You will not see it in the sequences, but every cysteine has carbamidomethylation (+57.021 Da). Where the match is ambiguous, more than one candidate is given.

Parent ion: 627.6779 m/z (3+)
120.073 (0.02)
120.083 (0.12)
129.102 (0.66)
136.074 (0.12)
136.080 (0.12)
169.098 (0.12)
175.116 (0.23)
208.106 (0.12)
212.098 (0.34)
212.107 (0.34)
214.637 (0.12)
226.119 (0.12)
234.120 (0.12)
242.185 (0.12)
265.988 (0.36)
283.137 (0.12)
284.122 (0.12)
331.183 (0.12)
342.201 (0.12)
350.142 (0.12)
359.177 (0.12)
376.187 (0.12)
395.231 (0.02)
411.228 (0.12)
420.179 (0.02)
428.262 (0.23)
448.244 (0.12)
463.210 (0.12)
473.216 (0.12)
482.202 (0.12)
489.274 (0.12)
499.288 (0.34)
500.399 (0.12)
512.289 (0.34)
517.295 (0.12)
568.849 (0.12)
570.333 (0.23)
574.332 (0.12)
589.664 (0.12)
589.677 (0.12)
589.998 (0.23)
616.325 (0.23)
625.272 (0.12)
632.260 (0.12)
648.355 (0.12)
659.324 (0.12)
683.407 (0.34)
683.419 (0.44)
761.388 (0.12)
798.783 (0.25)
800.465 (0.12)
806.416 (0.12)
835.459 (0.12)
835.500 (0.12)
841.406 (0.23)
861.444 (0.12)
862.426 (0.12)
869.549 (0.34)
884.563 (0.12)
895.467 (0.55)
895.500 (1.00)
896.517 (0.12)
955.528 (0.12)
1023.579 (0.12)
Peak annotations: 120.083 (imm. F) | 175.116 (y1) | 212.107 (b2) | 214.637 (y4(2+)) | 226.119 (internal-APG) | 283.137 (b3) | 342.201 (y7(2+)) | 376.187 (internal-FDL) | 411.228 (y4-NH3) | 428.262 (y4) | 448.244 (y9(2+)) | 463.210 (internal-SFDL) | 489.274 (internal-FDLL) | 499.288 (y5) | 512.289 (y10(2+)) | 568.849 (y11(2+)) | 570.333 (y6) | 589.664 (y17(3+)) | 589.998 (y17(3+) isotope) | 632.260 (b6) | 683.419 (y7) | 835.459 (y16(2+)) | 841.406 (b8-NH3) | 895.500 (y9) | 896.517 (y9 isotope) | 1023.579 (y10)
Suggested sequence: NPASFDLLKPDIAAPGVR
Confidence: 99%
Monoisotopic mass: 1880.0156 Da; Share of listed intensity explained: 46%; Protein: Cucumisin (VIT_13s0019g02490, F6HNS9); Position in protein: 485-502; Organism: Vitis vinifera; Precursor neutral mass: 1880.012 Da; Specificity: one end was not made by the enzyme

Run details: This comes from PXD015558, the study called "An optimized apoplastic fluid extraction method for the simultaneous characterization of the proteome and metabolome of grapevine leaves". Sampled organism(s): Vitis vinifera. The study optimises a vacuum-infiltration-centrifugation method to extract apoplastic fluid from grapevine leaves for simultaneous proteome and metabolome profiling. Two cultivars, Trincadeira and Regent, were sampled from clonal plants. Proteins were fractionated by 1D gel and digested in-gel. The sample: material: leaf apoplastic fluid; extract: apoplastic proteins, methanol/ammonium acetate precipitated, in-gel trypsin digest. enzyme=trypsin. Acquisition instrument: TripleTOF 6600.